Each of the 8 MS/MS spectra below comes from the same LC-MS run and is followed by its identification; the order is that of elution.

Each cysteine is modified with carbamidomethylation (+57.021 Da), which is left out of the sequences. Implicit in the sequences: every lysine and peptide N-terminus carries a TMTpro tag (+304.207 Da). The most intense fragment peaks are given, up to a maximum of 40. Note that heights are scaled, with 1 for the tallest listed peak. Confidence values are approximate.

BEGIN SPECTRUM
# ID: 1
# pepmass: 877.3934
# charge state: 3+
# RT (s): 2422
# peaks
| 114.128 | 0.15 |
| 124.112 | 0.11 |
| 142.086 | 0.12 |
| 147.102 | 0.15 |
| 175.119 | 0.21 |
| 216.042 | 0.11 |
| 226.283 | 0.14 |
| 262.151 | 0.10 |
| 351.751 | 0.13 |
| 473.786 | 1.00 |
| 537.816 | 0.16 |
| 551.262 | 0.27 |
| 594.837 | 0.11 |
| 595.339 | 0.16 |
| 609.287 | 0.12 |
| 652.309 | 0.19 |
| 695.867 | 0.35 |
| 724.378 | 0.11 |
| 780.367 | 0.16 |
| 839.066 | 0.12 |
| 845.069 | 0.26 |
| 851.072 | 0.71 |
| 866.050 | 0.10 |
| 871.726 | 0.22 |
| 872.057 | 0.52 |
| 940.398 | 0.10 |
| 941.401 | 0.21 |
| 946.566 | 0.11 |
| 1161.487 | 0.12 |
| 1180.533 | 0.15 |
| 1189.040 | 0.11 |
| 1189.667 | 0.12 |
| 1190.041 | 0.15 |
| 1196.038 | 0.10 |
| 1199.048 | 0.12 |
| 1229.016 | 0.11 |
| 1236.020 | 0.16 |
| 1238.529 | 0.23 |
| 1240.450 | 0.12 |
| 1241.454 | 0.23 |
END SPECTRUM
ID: RGVITDQNSDGY[Phospho]CQTGTMSR - very strong, 99%
Calculated mass: 2629.1587 Da; Matched intensity: 50%; From protein: Desmoplakin (DSP, P15924); Location: 45-64; Organism: Homo sapiens
Peak identities: 175.12 -> y1, 216.04 -> Y(ph) immonium, 262.15 -> y2, 473.79 -> b6^2+, 537.82 -> b7^2+, 551.26 -> y5, 594.84 -> b8^2+, 595.34 -> b8^2+ M+1, 652.31 -> y6, 695.87 -> b10^2+, 724.38 -> b11^2+, 780.37 -> y7, 871.73 -> parent-17^3+, 872.06 -> parent-17^3+ M+1, 940.40 -> y8, 946.57 -> b6, 1240.45 -> y10

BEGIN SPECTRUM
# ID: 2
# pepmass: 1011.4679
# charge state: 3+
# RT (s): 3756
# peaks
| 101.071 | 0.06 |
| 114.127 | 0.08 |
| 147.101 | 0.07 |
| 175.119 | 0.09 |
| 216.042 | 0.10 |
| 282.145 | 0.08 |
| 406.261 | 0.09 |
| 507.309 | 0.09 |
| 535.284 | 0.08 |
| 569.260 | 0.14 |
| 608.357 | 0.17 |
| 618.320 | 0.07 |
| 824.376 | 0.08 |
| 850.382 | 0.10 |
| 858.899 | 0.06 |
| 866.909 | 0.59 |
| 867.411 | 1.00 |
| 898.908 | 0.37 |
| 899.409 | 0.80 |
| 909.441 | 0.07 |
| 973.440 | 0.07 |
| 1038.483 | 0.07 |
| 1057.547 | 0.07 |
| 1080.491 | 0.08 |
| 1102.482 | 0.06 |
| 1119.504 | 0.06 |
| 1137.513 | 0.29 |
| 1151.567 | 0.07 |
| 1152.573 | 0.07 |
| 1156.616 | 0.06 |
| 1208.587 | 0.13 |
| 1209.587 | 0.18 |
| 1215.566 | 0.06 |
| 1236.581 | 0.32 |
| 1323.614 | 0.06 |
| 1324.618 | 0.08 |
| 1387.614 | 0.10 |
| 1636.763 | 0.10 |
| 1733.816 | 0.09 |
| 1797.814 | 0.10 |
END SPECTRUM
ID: TTTY[Phospho]TQGVPPSQGDLEYQM[Oxidation]STTAR - very strong, 99%
Calculated mass: 3031.3807 Da; Matched intensity: 74%; From protein: Junction plakoglobin (JUP, P14923); Location: 58-81; Organism: Homo sapiens
Peak identities: 101.07 -> Q immonium, 175.12 -> y1, 216.04 -> Y(ph) immonium, 282.15 -> PPS internal, 406.26 -> b1, 507.31 -> b2, 535.28 -> y5, 608.36 -> b3, 618.32 -> y6-64, 850.38 -> y15^2+, 866.91 -> y16-64^2+, 867.41 -> y16-64^2+ M+1, 898.91 -> y16^2+, 909.44 -> y8-64, 973.44 -> y8, 1038.48 -> y9-64, 1080.49 -> b6, 1102.48 -> y9, 1119.50 -> b7-18, 1137.51 -> b7, 1151.57 -> y10-64, 1152.57 -> y10-64 M+1, 1208.59 -> a8, 1209.59 -> a8 M+1, 1215.57 -> y10, 1236.58 -> b8, 1323.61 -> y12-64, 1324.62 -> y12-64 M+1, 1387.61 -> y12

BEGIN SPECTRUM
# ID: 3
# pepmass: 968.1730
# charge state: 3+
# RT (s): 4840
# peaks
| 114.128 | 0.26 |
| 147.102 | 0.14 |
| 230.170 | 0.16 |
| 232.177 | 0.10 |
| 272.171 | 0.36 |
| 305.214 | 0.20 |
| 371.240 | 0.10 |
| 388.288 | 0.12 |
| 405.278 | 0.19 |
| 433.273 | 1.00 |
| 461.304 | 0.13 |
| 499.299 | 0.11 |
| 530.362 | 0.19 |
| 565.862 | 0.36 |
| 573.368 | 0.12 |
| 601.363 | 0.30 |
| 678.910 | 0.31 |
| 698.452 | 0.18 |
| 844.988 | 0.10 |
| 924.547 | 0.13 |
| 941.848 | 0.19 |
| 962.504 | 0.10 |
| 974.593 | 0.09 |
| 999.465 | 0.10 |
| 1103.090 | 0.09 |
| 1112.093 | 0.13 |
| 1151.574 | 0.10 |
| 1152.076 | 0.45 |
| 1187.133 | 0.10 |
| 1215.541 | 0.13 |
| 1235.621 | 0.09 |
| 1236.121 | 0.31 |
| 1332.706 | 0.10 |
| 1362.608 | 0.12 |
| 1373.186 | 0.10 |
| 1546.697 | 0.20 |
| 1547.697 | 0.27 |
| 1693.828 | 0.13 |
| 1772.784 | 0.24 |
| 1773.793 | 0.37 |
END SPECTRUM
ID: QPAPKPEPSFSEY[Phospho]ASVQVPR - very strong, 99%
Calculated mass: 2901.4923 Da; Matched intensity: 66%; From protein: Tyrosine-protein phosphatase non-receptor type substrate 1 (SIRPA, P78324); Location: 484-503; Organism: Homo sapiens
Peak identities: 272.17 -> y2, 305.21 -> intact tag, 371.24 -> y3, 405.28 -> a1, 433.27 -> b1, 499.30 -> y4, 530.36 -> PK internal, 565.86 -> b5^2+, 573.37 -> a3, 601.36 -> b3, 678.91 -> b7^2+, 698.45 -> PAPK internal, 924.55 -> PAPKPE internal, 962.50 -> parent-17^3+, 999.47 -> y8, 1151.57 -> y17^2+, 1215.54 -> y10, 1235.62 -> y19^2+, 1362.61 -> y11, 1546.70 -> y13, 1547.70 -> y13 M+1, 1772.78 -> y15, 1773.79 -> y15 M+1

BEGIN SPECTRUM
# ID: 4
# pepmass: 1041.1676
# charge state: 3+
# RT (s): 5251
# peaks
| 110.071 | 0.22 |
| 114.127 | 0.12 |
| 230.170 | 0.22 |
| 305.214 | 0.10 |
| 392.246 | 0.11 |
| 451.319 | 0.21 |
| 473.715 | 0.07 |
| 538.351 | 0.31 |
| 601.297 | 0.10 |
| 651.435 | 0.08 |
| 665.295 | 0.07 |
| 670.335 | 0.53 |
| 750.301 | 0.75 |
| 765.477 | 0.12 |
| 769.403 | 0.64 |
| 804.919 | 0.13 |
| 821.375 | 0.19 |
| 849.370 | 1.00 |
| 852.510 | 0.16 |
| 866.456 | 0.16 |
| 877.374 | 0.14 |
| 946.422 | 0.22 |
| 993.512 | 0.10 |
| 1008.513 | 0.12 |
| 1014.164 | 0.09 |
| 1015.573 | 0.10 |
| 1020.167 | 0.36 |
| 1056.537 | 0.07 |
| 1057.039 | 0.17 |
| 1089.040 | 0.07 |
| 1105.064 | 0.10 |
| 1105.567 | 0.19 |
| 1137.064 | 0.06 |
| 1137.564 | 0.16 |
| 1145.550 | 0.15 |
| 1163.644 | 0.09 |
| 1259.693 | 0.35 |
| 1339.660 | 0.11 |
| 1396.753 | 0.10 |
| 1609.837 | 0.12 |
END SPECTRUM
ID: SY[Phospho]DVPPPPM[Oxidation]EPDHPFYSNISK - very strong, 99%
Calculated mass: 3120.4801 Da; Matched intensity: 59%
Peak identities: 110.07 -> H immonium, 305.21 -> intact tag, 392.25 -> b1, 451.32 -> y1, 538.35 -> y2, 651.44 -> y3, 665.30 -> PPPPM[Oxidation]E internal, 750.30 -> b3, 765.48 -> y4, 804.92 -> y11^2+, 821.38 -> a4, 849.37 -> b4, 852.51 -> y5, 946.42 -> b5, 1008.51 -> parent-98^3+, 1015.57 -> y6, 1105.06 -> y17-64^2+, 1105.57 -> y17-64^2+ M+1, 1137.06 -> y17^2+, 1137.56 -> y17^2+ M+1, 1259.69 -> y8, 1396.75 -> y9

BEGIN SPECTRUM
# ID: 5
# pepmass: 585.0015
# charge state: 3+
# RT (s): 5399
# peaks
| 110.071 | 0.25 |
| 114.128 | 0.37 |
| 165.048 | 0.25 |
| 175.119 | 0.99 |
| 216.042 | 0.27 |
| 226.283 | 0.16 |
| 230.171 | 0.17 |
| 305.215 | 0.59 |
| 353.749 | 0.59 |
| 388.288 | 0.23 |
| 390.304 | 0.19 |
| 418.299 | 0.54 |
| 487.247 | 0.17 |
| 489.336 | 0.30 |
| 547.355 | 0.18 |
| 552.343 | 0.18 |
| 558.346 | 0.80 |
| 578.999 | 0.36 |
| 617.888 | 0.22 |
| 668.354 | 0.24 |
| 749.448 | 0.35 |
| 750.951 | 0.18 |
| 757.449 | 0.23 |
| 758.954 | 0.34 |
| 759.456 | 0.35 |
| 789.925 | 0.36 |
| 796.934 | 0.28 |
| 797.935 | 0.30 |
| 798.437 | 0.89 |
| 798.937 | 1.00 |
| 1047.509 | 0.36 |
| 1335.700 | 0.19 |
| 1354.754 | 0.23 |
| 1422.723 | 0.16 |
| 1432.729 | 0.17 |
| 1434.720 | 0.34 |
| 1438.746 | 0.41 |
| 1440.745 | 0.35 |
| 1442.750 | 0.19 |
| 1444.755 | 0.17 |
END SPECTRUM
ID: LASY[Phospho]LDKVR - strong, 95%
Calculated mass: 1751.9832 Da; Matched intensity: 35%
Peak identities: 175.12 -> y1, 216.04 -> Y(ph) immonium, 305.22 -> intact tag, 353.75 -> y3^2+, 390.30 -> a1, 418.30 -> b1, 489.34 -> b2, 552.34 -> parent-98^3+, 579.00 -> parent-18^3+, 668.35 -> y8^2+, 1047.51 -> b6, 1335.70 -> y8

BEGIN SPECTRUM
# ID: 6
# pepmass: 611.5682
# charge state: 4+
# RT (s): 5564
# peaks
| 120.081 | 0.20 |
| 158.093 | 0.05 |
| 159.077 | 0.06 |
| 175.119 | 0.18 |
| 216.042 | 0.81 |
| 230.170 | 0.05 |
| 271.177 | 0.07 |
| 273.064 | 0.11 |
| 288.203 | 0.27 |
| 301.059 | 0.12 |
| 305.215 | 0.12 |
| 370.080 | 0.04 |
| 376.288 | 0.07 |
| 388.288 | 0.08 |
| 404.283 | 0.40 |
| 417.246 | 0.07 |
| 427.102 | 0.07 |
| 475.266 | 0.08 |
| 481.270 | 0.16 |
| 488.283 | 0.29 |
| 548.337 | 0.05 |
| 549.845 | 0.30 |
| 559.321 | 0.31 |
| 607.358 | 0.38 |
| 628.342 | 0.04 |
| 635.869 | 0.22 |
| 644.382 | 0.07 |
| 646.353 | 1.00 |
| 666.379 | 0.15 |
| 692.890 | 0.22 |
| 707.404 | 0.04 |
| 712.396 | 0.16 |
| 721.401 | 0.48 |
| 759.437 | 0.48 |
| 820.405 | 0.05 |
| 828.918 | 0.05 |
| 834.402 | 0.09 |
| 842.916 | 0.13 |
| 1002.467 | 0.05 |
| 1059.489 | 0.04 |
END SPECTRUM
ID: VFDKDGNGY[Phospho]ISAAELR - very strong, 99%
Calculated mass: 2442.2441 Da; Matched intensity: 91%; From protein: Calmodulin-1 (CALM1, P0DP23); Location: 92-107; Organism: Homo sapiens
Peak identities: 120.08 -> F immonium, 158.09 -> y1-17, 159.08 -> SA internal, 175.12 -> y1, 216.04 -> Y(ph) immonium, 271.18 -> y2-17, 273.06 -> GY[Phospho]-28 internal, 288.20 -> y2, 301.06 -> GY[Phospho] internal, 305.22 -> intact tag, 376.29 -> a1, 404.28 -> b1, 417.25 -> y3, 488.28 -> y4, 548.34 -> DK internal, 549.85 -> b4^2+, 559.32 -> y5, 607.36 -> b5^2+, 628.34 -> y6-18, 635.87 -> b6^2+, 646.35 -> y6, 666.38 -> b3, 692.89 -> b7^2+, 712.40 -> b8-18^2+, 721.40 -> b8^2+, 759.44 -> y7, 834.40 -> b9-17^2+, 842.92 -> b9^2+, 1002.47 -> y8, 1059.49 -> y9

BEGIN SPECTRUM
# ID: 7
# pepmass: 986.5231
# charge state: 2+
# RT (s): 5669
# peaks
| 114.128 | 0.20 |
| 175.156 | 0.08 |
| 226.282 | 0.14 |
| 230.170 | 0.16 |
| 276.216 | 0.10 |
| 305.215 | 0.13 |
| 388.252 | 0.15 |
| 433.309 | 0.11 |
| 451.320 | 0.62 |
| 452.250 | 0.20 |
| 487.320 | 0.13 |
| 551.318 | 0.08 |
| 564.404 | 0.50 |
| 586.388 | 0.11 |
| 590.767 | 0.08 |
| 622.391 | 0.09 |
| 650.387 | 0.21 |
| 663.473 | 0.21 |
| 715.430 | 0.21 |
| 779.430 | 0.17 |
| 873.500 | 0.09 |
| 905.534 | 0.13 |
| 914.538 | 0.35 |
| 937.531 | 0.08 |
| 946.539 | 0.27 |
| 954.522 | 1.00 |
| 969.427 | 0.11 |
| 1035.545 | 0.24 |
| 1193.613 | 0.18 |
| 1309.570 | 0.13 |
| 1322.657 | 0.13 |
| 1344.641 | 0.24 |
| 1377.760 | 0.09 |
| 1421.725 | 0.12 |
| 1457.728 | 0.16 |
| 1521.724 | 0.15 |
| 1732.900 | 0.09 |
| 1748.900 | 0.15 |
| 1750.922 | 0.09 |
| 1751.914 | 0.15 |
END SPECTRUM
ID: M[Oxidation]VVESAY[Phospho]EVIK - very strong, 99%
Calculated mass: 1971.0285 Da; Matched intensity: 69%; From protein: L-lactate dehydrogenase B chain (LDHB, P07195); Location: 234-244; Organism: Homo sapiens
Peak identities: 305.22 -> intact tag, 433.31 -> y1-18, 451.32 -> y1, 452.25 -> b1, 487.32 -> b2-64, 551.32 -> b2, 564.40 -> y2, 586.39 -> b3-64, 622.39 -> a3, 650.39 -> b3, 663.47 -> y3, 715.43 -> b4-64, 779.43 -> b4, 873.50 -> b6-64, 937.53 -> parent-98^2+, 954.52 -> parent-64^2+, 1035.55 -> y5, 1193.61 -> y7, 1309.57 -> b8, 1322.66 -> y8, 1344.64 -> b9-64, 1421.73 -> y9, 1457.73 -> b10-64, 1521.72 -> b10

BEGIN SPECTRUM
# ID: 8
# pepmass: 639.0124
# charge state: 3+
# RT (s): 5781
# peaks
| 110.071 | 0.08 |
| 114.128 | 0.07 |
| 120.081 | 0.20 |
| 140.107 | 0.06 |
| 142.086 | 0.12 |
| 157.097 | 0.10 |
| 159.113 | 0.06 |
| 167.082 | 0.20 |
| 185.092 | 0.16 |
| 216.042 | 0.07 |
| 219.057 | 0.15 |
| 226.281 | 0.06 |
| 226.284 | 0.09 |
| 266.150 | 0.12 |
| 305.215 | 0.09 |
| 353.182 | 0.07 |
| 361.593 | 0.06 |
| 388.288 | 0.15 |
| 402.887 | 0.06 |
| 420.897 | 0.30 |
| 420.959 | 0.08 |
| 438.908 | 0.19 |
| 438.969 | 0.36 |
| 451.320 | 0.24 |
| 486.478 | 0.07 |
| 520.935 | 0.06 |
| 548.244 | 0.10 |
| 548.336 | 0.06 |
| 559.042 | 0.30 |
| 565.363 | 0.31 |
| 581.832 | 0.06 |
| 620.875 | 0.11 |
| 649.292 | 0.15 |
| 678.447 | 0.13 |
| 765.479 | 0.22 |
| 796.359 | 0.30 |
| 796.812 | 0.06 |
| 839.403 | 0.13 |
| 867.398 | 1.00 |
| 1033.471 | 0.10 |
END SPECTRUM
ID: Y[Phospho]TFAPSVSLNK - very strong, 99%
Calculated mass: 1914.0149 Da; Matched intensity: 57%; From protein: PDZ and LIM domain protein 7 (PDLIM7, Q9NR12); Location: 104-114; Organism: Homo sapiens
Peak identities: 120.08 -> F immonium, 157.10 -> PS-28 internal, 167.08 -> PS-18 internal, 185.09 -> PS internal, 216.04 -> Y(ph) immonium, 305.22 -> intact tag, 451.32 -> y1, 548.24 -> b1, 548.34 -> y2-17, 565.36 -> y2, 649.29 -> b2, 678.45 -> y3, 765.48 -> y4, 796.36 -> b3, 839.40 -> a4, 867.40 -> b4, 1033.47 -> b6-18

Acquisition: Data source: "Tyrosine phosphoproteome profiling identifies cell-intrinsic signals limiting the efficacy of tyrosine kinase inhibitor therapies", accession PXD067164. Organism of origin: Homo sapiens. The sample: material: cultured cancer cells; medium: RPMI-1640 with 10% FBS; extract: phosphotyrosine peptide immunoprecipitation then Fe-NTA enrichment. Peptides were produced with trypsin as the protease. Fragmentation was carried out by HCD, with Orbitrap Exploris 480 as the instrument.